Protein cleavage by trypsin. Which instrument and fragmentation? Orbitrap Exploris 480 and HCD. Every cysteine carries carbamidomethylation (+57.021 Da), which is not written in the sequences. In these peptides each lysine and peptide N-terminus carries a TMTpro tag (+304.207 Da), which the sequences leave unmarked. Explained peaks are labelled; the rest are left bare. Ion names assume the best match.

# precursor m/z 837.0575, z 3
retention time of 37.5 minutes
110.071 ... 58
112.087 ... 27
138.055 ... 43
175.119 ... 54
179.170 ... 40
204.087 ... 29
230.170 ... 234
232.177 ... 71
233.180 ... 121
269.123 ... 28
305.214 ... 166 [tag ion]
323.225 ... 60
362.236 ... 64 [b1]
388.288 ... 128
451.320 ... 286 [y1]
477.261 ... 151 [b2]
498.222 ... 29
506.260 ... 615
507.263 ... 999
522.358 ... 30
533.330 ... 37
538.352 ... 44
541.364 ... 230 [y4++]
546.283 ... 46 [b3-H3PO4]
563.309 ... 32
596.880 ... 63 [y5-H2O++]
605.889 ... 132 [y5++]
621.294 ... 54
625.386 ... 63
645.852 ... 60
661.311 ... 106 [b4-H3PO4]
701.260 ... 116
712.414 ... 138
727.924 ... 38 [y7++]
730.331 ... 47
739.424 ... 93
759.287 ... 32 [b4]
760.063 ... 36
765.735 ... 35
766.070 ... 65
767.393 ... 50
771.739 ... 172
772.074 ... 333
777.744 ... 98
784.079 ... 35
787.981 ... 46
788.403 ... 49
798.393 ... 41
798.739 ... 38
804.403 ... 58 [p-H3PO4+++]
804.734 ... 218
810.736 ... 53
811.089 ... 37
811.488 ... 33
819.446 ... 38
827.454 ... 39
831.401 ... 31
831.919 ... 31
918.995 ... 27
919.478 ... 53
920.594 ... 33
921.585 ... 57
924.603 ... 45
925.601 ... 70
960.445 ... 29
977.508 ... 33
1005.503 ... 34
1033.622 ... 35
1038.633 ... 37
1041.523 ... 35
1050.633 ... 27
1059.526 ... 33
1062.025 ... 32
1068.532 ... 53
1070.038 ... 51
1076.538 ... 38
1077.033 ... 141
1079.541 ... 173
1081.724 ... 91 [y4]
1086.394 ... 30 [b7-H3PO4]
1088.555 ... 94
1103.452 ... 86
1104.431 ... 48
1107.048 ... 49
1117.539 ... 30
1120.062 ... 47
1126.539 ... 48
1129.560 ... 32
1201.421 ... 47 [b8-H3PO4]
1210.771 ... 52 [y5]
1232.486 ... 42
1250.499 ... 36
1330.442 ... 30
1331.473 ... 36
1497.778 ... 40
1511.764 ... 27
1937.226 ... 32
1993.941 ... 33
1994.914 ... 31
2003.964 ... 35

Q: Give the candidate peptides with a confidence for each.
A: GDS[+79.9663]DS[+79.9663]EEDEPTKK
Confidence: high, 99%

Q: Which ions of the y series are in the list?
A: y1, y4, y5 and y7.

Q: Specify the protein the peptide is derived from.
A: Proline-rich protein PRCC (PRCC, Q92733), residues 155 to 167.